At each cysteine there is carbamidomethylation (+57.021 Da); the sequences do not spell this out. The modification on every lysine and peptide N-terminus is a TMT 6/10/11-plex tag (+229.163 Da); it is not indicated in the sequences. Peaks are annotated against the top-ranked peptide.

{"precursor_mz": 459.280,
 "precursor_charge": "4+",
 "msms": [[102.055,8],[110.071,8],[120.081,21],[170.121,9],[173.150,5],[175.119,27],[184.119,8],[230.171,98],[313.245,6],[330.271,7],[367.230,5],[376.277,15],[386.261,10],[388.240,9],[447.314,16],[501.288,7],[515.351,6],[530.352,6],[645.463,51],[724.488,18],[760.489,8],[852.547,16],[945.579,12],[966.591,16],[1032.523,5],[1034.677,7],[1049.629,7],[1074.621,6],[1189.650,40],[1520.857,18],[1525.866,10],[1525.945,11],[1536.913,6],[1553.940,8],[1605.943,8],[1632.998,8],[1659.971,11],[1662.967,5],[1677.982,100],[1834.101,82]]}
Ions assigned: y1 (175.119) | y3 (645.463) | y4 (760.489) | b2 (388.240) | b5 (945.579) | b6 (1074.621) | b7 (1189.650) | y2-NH3 (515.351) | prec (1834.101) | immonium E (102.055) | cleaved tag (230.171)
Candidate peptides:
1. SAAEKEDIKR, 99%
Mods: only the fixed ones; Molecular formula: C71[13C]12H143N18[15N]3O24; Monoisotopic mass: 1833.0928 Da; Matched intensity: 48%; Bond coverage: 5 of 9; Observed mass: 1833.091 Da

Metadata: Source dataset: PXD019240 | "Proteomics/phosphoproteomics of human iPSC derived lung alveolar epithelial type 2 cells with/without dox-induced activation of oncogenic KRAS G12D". The sample analysed here came from Homo sapiens. Sample details: strain: iPSC line with NKX2-1 GFP and SFTPC tdTomato reporters; material: iPSC-derived alveolar epithelial type 2 cells; genotype: doxycycline-inducible KRAS G12D in AAVS1; extract: whole proteome; tmt mix: doxycycline vs vehicle. Protein digestion was performed with trypsin. Data acquired on Q Exactive HF-X. Charge deconvolution was applied to those fragments whose charge was readable.